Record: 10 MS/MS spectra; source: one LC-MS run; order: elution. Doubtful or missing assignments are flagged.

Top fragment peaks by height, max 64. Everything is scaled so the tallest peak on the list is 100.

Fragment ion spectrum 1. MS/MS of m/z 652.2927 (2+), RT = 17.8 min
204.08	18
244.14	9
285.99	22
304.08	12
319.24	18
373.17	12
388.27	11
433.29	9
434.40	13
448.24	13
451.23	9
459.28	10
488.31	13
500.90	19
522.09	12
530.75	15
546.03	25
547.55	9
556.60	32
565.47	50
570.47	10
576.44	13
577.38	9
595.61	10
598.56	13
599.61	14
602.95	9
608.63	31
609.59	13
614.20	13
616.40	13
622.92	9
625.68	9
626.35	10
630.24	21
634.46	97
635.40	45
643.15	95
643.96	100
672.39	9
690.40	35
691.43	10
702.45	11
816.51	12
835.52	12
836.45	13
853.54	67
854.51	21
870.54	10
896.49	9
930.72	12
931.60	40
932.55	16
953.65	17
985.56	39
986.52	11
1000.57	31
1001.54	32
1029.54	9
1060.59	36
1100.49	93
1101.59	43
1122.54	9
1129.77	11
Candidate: SSEFYNKEDGK, probability 0.99
Explained intensity: 44%
Peak labels: 643.15 [p-H2O++], 1100.49 [b_9], 853.54 [y_7], 565.47 [y_9++], 1101.59 [b_9 iso1], 985.56 [b_8], 690.40 [y_6], 1000.57 [y_8], 854.51 [y_7 iso1], 500.90 [y_8++], 204.08 [y_2], 319.24 [y_3], 836.45 [y_7-NH3], 614.20 [b_5], 576.44 [y_5], 448.24 [y_4], 304.08 [b_3], 986.52 [b_8 iso1], 691.43 [y_6 iso1], 451.23 [b_4], 672.39 [y_6-H2O], 433.29 [b_4-H2O]

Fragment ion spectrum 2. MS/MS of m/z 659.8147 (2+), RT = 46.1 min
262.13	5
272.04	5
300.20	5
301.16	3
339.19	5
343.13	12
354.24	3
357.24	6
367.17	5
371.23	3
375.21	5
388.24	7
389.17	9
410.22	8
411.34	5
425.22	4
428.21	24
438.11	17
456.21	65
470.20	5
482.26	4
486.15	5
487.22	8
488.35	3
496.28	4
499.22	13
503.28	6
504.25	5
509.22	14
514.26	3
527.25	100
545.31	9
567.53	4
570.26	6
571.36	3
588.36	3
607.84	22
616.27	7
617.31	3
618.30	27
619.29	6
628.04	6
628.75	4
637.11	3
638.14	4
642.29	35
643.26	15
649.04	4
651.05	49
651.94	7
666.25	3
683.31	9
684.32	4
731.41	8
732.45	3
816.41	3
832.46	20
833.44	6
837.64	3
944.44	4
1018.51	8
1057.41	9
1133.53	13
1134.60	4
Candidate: [Carbamidomethyl]-GADGETIDQISR, probability 0.65
Peak labels: 651.05 [p-H2O++], 618.30 [y_5], 832.46 [y_7], 1133.53 [y_10], 683.31 [b_7-H2O], 1057.41 [b_10], 487.22 [b_5], 1018.51 [y_9], 731.41 [y_6], 833.44 [y_7 iso1], 619.29 [y_5 iso1], 570.26 [b_6-H2O], 503.28 [y_4], 262.13 [y_2], 375.21 [y_3], 1134.60 [y_10 iso1], 684.32 [b_7-H2O iso1], 732.45 [y_6 iso1], 588.36 [b_6], 816.41 [b_8], 488.35 [b_5 iso1]

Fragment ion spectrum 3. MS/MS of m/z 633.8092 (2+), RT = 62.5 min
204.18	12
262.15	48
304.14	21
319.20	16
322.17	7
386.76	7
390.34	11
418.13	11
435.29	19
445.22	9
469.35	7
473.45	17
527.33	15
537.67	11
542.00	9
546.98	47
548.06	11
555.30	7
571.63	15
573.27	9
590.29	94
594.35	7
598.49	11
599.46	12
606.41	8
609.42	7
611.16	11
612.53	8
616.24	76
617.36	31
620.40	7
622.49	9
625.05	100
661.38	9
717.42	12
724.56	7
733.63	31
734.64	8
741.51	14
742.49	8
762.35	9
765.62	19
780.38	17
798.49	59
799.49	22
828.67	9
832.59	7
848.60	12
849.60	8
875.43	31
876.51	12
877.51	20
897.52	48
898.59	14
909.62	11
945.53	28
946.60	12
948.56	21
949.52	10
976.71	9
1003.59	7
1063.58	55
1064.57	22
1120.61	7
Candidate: SSFFGTLHAN[Deamidated]GK, probability 0.99
Explained intensity: 51%
Peak labels: 625.05 [p-H2O++], 590.29 [y_11++], 798.49 [y_8], 1063.58 [b_10], 546.98 [y_10++], 945.53 [y_9], 1064.57 [b_10 iso1], 799.49 [y_8 iso1], 948.56 [b_9], 304.14 [b_3-H2O], 877.51 [b_8], 473.45 [y_9++], 319.20 [y_3], 527.33 [y_5], 741.51 [y_7], 204.18 [y_2], 946.60 [y_9 iso1], 390.34 [y_4], 949.52 [b_9 iso1], 742.49 [y_7 iso1], 322.17 [b_3], 469.35 [b_4], 1120.61 [b_11], 609.42 [b_6-H2O], 724.56 [y_7-NH3]

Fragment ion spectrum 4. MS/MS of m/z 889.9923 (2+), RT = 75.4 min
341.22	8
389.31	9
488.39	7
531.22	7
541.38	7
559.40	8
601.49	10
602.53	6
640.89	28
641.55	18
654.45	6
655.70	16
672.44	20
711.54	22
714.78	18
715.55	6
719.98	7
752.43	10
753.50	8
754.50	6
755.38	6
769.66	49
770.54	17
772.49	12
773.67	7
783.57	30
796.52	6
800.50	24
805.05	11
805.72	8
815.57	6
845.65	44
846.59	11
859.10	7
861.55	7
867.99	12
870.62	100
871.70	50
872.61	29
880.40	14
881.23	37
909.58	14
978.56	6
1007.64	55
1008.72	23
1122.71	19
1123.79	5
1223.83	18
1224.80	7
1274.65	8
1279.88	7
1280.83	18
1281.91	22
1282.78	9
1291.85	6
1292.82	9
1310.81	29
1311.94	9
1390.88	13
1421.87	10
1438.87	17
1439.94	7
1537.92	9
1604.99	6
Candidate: [Carbamidomethyl]-LAVQSTDHPTALVLTR, probability 0.90
Explained intensity: 58%
Peak labels: 870.62 [y_8], 1007.64 [y_9], 871.70 [y_8 iso1], 769.66 [y_14++], 881.23 [p-H2O++], 1310.81 [y_12], 1008.72 [y_9 iso1], 672.44 [y_6], 1122.71 [y_10], 1223.83 [y_11], 1438.87 [y_13], 909.58 [b_8], 1390.88 [b_13], 772.49 [b_7], 805.05 [y_15++], 1421.87 [y_13-NH3], 601.49 [y_5], 1537.92 [y_14], 1292.82 [y_12-H2O], 1311.94 [y_12 iso1], 389.31 [y_3], 1274.65 [b_12-NH3], 341.22 [b_3], 1439.94 [y_13 iso1], 719.98 [y_13++], 488.39 [y_4], 1224.80 [y_11 iso1], 755.38 [b_7-NH3], 654.45 [y_6-H2O], 1604.99 [b_15], 1291.85 [b_12], 978.56 [a_9], 1123.79 [y_10 iso1]

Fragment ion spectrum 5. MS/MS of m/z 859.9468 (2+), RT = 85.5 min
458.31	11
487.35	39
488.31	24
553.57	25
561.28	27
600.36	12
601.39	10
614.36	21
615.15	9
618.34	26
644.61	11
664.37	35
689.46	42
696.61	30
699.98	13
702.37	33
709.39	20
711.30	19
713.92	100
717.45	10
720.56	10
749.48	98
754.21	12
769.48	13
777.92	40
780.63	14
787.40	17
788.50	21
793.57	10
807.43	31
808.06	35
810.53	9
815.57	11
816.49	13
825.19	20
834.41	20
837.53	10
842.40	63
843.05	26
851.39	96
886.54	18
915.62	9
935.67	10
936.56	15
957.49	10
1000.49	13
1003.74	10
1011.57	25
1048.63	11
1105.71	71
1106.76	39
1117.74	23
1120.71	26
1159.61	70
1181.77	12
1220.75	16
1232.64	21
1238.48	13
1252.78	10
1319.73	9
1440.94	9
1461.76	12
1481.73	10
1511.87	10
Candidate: VIDGNN[Deamidated]GLFVAMPSKR, probability 0.98
Explained intensity: 32%
Peak labels: 851.39 [p-H2O++], 1105.71 [y_10], 689.46 [y_6], 1106.76 [y_10 iso1], 487.35 [y_4], 696.61 [y_13++], 618.34 [y_5], 553.57 [y_10++], 1232.64 [b_12], 614.36 [b_6], 788.50 [y_7], 1220.75 [y_11], 600.36 [y_5-H2O], 754.21 [y_14++], 1048.63 [y_9], 935.67 [y_8], 810.53 [y_15++]

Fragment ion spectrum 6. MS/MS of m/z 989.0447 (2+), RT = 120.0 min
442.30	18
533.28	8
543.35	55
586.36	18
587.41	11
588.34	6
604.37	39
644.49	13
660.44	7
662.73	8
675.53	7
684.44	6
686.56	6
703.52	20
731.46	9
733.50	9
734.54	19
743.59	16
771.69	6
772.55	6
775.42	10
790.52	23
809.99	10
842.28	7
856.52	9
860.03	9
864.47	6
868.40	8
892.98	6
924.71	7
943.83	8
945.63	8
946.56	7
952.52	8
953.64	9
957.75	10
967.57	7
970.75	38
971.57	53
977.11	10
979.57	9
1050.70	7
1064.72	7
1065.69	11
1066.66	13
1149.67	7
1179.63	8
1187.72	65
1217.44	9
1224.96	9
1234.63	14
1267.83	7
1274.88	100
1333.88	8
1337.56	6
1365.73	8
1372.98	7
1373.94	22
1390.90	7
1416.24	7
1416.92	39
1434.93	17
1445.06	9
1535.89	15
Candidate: [Carbamidomethyl]-AIYQAVSPSFLTVTPGIR, probability 0.60
Peak labels: 1274.88 [y_12], 1187.72 [y_11], 543.35 [y_5], 604.37 [b_5], 1416.92 [b_13-H2O], 790.52 [b_7], 1373.94 [y_13], 703.52 [b_6], 586.36 [b_5-H2O], 442.30 [y_4], 1434.93 [b_13], 743.59 [y_7], 1535.89 [b_14], 1234.63 [b_11], 856.52 [y_8], 1445.06 [y_14], 533.28 [b_4], 675.53 [a_6], 686.56 [b_6-NH3], 772.55 [b_7-H2O]

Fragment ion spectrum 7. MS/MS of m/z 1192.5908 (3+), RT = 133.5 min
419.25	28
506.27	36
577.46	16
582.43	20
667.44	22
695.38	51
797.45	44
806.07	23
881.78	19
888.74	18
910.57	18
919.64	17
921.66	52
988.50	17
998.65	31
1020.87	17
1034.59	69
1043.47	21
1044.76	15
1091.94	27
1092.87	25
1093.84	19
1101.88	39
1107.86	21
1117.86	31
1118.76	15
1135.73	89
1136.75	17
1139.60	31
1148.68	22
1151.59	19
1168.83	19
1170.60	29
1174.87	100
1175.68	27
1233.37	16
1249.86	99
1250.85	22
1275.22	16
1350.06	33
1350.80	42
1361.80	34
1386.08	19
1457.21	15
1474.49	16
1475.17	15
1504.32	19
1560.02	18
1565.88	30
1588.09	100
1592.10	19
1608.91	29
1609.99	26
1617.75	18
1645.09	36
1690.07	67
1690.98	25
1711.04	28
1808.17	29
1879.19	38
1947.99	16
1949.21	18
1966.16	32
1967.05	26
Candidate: AIQNPYTAYQQNSVNTATPGELTLMLYNGC[Carbamidomethyl]LK via the M+2 peak, probability 0.25; alternatively AAARGGYTTVAAMPNTRPVPDTKEQM[Oxidation]EWLQNR, probability 0.10
Different peptides fit this precursor.
Peak labels, assuming the first: 1966.16 [b_18], 998.65 [y_8], 1608.91 [y_14], 1091.94 [y_20++], 1609.99 [y_14 iso1], 1967.05 [b_18 iso1], 1148.68 [y_21++], 888.74 [b_16-H2O++], 1947.99 [b_18-H2O]

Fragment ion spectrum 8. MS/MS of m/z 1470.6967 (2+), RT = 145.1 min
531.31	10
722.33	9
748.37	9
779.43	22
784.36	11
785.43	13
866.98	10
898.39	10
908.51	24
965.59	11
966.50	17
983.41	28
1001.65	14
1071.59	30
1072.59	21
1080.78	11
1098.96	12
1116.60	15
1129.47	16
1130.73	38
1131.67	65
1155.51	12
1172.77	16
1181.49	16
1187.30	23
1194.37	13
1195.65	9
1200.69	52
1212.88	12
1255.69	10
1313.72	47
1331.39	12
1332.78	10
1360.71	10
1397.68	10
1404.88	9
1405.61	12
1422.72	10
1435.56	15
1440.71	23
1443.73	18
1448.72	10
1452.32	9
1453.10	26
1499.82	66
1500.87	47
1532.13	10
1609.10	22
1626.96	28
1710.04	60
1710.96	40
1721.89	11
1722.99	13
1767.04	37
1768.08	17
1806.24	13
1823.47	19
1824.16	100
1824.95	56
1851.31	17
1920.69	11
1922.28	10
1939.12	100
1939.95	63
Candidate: FNASFAYTVDGGPLGELEYESFNAAAAK via the M+1 peak, probability 0.90
Explained intensity: 60%
Peak labels: 1824.16 [y_18], 1939.12 [y_19], 1499.82 [y_14], 1939.95 [y_19 iso1], 1710.04 [y_16], 1200.69 [y_11], 1500.87 [y_14 iso1], 1313.72 [y_12], 1710.96 [y_16 iso1], 1767.04 [y_17], 1071.59 [y_10], 983.41 [b_9-H2O], 1626.96 [b_16], 908.51 [y_9], 1187.30 [y_23++], 1440.71 [b_14], 779.43 [y_8], 1072.59 [y_10 iso1], 1768.08 [y_17 iso1], 1116.60 [b_10], 1001.65 [b_9], 1722.99 [b_17-H2O iso1], 1155.51 [b_11-H2O], 1721.89 [b_17-H2O], 784.36 [b_7-NH3], 1422.72 [b_14-H2O]

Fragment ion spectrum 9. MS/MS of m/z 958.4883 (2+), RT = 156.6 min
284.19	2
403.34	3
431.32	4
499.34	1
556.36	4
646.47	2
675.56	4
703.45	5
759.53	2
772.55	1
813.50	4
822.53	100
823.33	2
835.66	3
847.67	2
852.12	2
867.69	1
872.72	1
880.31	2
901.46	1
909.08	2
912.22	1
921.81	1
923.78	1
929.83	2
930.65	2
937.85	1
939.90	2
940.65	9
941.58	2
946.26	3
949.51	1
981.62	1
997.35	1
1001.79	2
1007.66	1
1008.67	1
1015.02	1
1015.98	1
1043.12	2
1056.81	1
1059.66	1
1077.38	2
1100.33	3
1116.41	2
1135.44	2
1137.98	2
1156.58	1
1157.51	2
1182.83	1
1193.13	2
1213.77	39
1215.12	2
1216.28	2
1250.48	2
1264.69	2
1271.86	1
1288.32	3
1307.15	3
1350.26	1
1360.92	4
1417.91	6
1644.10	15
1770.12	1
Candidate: [Delta:H(2)C(2)]-VFPEGFPDELLQELEK, probability 0.80
Peak labels: 822.53 [y_14++], 1213.77 [y_10], 1644.10 [y_14], 1417.91 [y_12], 703.45 [b_6], 813.50 [y_14-H2O++], 1360.92 [y_11], 675.56 [a_6], 556.36 [b_5], 759.53 [y_6], 646.47 [y_5]

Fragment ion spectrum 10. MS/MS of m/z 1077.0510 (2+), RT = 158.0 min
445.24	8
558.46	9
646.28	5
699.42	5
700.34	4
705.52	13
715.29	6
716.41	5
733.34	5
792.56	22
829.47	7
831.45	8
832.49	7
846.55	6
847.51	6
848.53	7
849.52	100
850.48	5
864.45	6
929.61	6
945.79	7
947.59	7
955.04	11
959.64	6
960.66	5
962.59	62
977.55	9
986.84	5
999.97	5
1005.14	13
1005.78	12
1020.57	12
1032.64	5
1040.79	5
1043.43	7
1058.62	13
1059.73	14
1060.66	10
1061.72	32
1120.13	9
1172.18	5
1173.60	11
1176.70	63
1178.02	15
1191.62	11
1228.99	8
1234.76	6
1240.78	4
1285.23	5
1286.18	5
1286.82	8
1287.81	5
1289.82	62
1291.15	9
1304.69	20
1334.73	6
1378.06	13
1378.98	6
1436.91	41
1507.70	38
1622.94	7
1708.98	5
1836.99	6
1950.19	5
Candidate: LMN[Deamidated]GNDAFLDVIGSFIQLGK, probability 0.85; alternatively LMNGN[Deamidated]DAFLDVIGSFIQLGK, probability 0.10
The doubt is over which residue is modified.
Explained intensity: 71%
Peak labels, assuming the first: 849.52 [y_8], 1176.70 [y_11], 1289.82 [y_12], 962.59 [y_9], 1436.91 [y_13], 1507.70 [y_14], 1061.72 [y_10], 792.56 [y_7], 1304.69 [b_12], 705.52 [y_6], 1020.57 [y_19++], 955.04 [y_18++], 1173.60 [b_11-H2O], 1191.62 [b_11], 558.46 [y_5], 977.55 [b_9], 1286.82 [b_12-H2O], 831.45 [y_8-H2O], 445.24 [y_4], 1622.94 [y_15], 959.64 [b_9-H2O], 847.51 [b_8-NH3], 846.55 [b_8-H2O], 864.45 [b_8], 1836.99 [b_17], 1708.98 [b_16], 850.48 [y_8 iso1], 1950.19 [b_18], 699.42 [b_7-H2O], 646.28 [b_6], 960.66 [b_9-H2O iso1]

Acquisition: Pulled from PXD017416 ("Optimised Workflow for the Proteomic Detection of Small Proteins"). The specimen is from Bacillus subtilis subsp. subtilis str. 168. Recorded for this sample: strain: 168 trp+; material: cells; extract: trypsin digest; method: LTQ Orbitrap Elite, CID. Digestion protease: trypsin. Fragmentation = CID. Fragment masses are of low resolution, good to about 0.5 m/z.